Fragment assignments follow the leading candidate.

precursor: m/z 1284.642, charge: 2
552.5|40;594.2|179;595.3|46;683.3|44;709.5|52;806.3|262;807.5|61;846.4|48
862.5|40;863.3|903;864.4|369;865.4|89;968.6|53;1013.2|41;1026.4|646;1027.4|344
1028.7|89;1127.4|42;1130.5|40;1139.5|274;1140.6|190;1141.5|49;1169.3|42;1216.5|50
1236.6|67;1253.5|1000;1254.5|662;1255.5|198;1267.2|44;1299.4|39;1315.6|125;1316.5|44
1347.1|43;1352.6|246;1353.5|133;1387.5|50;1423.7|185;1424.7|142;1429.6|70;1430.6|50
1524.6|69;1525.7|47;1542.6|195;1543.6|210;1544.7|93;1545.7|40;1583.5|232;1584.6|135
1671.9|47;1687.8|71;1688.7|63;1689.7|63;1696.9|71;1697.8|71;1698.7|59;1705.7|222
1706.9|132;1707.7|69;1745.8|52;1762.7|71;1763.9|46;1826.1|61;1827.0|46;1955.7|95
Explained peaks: 594.2 is y5 | 709.5 is y6 | 806.3 is y7 | 863.3 is y8 | 1026.4 is y9 | 1139.5 is y10 | 1253.5 is y11 | 1352.6 is y12 | 1423.7 is y13 | 1583.5 is y14 | 1216.5 is b11 | 1315.6 is b12 | 1429.6 is b13 | 1542.6 is b14 | 1705.7 is b15 | 1762.7 is b16 | 846.4 is y8-NH3 | 1236.6 is y11-NH3 | 968.6 is b9-NH3 | 1127.4 is b10-H2O | 1524.6 is b14-H2O | 1687.8 is b15-H2O | 1745.8 is b16-NH3 | 595.3 is y5 M+1 | 807.5 is y7 M+1 | 864.4 is y8 M+1 | 1027.4 is y9 M+1 | 1140.6 is y10 M+1 | 1254.5 is y11 M+1 | 1316.5 is b12 M+1 | 1353.5 is y12 M+1 | 1424.7 is y13 M+1 | 1430.6 is b13 M+1 | 1543.6 is b14 M+1 | 1584.6 is y14 M+1 | 1706.9 is b15 M+1 | 1763.9 is b16 M+1
Best hit: ITAQSIEELC[+57.0215]AVNLYGPDAQVDR[+6.0201]
Confidence in the match: secure
PTMs: carbamidomethylation on C10 and a heavy SILAC label on R23
Calculated monoisotopic mass: 2567.2633 Da
Backbone bonds with an ion: 10 of 22
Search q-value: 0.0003
Protein match: DNA-dependent protein kinase catalytic subunit (PRKDC, P78527)
Protein positions: 1423-1445
Neutral mass: 2567.269 Da
Residues whose order the peaks leave open: I1-L9, A19-R23

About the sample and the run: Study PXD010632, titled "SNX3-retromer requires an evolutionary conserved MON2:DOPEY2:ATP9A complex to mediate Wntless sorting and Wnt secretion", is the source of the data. The sample was taken from Homo sapiens. The sample: strain: RPE-1; material: cell lysate; extract: GFP nanotrap immunoprecipitation; silac channels: GFP (light), GFP-SNX3 (medium), GFP-SNX12 (heavy). Protease: trypsin. Instrument and fragmentation method: LTQ Orbitrap Velos, CID. Low-resolution MS/MS; allow 0.5 m/z on fragment masses.